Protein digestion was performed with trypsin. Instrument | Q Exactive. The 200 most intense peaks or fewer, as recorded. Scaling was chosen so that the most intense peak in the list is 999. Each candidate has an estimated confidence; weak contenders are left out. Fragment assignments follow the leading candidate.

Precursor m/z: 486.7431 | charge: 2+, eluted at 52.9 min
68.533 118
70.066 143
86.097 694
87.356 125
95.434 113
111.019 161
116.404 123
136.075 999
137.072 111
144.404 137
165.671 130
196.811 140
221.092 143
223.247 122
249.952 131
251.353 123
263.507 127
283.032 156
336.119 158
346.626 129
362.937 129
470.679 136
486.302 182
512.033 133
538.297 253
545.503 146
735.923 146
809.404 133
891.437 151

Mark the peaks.
m/z 538.297: y4
m/z 809.404: y7
m/z 221.092: b2
m/z 336.119: b3
m/z 86.097: imm. L/I
m/z 136.075: imm. Y

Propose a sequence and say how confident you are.
1) YGDVYSLR [99%]